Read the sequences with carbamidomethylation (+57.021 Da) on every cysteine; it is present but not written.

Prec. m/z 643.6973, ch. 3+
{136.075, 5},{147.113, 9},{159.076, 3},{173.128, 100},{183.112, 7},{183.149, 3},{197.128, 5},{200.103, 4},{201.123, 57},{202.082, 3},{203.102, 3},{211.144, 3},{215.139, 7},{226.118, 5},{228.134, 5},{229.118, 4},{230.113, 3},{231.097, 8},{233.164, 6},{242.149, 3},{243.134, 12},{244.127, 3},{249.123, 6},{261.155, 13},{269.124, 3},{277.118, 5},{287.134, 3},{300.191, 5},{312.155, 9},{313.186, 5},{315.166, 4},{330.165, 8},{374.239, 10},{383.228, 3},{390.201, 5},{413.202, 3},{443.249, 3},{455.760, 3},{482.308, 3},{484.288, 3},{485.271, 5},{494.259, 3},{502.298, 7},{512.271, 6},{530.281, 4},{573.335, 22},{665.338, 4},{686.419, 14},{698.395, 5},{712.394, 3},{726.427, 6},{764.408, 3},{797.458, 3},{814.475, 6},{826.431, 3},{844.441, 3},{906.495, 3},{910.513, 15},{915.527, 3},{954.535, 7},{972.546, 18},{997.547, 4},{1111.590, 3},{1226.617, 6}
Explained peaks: 173.128 is a2; 201.123 is b2; 573.335 is y5; 972.546 is y9; 686.419 is y6; 261.155 is y2; 243.134 is internal-EI; 374.239 is y3; 147.113 is y1; 312.155 is internal-VTE-H2O; 231.097 is internal-TE; 330.165 is internal-VTE; 215.139 is internal-EI-CO; 183.112 is b2-H2O; 502.298 is y4; 954.535 is y9-H2O; 814.475 is y7; 512.271 is b5-H2O; 1226.617 is b12-NH3; 228.134 is internal-IN; 300.191 is b3; 313.186 is internal-QIA; 485.271 is y4-NH3; 315.166 is internal-INS; 530.281 is b5; 200.103 is internal-AQ; 844.441 is b8; 826.431 is b8-H2O; 244.127 is y2-NH3; 269.124 is internal-GTQ-H2O; 383.228 is b4-H2O; 915.527 is y8; 202.082 is internal-NS; 230.113 is internal-TQ; 443.249 is internal-VTEI; 287.134 is internal-GTQ; 242.149 is internal-QI; 203.102 is internal-TE-CO; 159.076 is internal-GT; 484.288 is y4-H2O
ID: TVVTEINSLGTQIAQLNK
Confidence: 90%
Not ruled out: none in contention
Modified residues: none; Molecular formula: C83H145N23O29; Monoisotopic mass: 1928.0579 Da; Precursor error: +6.3 ppm; Bond coverage: 13 of 17; Source protein: Flagellar hook-associated protein 1 (flgK, A3DHL6); Organism: Acetivibrio thermocellus; Neutral mass: 1928.070 Da; Order not fixed by the main ion series: T1-V2, T4-E5, I6-S8

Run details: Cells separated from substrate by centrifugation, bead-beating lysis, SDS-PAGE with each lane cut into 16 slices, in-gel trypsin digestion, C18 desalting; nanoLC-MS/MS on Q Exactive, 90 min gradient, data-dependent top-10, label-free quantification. Sample conditions: organism: SEM1b microbial consortium (Ruminiclostridium thermocellum, Coprothermobacter proteolyticus, Methanothermobacter thermautotrophicus and others); material: cells from culture; medium: spruce cellulose medium; time: 18 h. Proteins were proteolysed with trypsin. Instrument and fragmentation method: Q Exactive, HCD.